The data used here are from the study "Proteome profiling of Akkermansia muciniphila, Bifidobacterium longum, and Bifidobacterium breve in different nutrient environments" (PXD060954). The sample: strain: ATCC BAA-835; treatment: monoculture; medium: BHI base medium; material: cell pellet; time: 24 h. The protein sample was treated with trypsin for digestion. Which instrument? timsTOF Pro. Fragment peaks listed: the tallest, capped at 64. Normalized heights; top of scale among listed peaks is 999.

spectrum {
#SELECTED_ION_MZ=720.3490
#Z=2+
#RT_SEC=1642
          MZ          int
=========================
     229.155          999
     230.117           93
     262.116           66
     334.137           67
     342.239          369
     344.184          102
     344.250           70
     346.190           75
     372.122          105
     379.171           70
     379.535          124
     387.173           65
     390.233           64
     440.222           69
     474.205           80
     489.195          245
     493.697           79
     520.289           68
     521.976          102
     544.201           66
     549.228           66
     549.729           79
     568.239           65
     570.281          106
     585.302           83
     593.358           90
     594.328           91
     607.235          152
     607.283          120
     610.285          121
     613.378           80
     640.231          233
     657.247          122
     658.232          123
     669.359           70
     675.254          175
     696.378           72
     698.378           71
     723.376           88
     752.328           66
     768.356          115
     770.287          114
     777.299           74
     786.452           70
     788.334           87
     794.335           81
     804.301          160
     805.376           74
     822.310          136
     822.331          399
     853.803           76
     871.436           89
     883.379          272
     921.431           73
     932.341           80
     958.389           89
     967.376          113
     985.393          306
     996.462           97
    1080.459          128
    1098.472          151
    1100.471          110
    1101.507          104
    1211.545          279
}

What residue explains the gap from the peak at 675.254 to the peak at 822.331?
The two peaks differ by 147.077; this matches phenylalanine (F), residue mass 147.068.

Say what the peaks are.
229.16 (y2) | 822.33 (b8) | 342.24 (y3) | 985.39 (b9) | 1211.55 (b11) | 489.20 (b5) | 675.25 (b7) | 1098.47 (b10) | 1080.46 (b10-H2O) | 658.23 (b7-NH3) | 657.25 (b7-H2O) | 967.38 (b9-H2O) | 794.34 (a8)

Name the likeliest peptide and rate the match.
SQDGTGEFYILPL
Certainty: 0.90

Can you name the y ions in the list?
y2 and y3.

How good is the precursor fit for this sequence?
m/z (calc) = 720.3563; error = -10.1 ppm.

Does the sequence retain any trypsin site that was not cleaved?
It has none.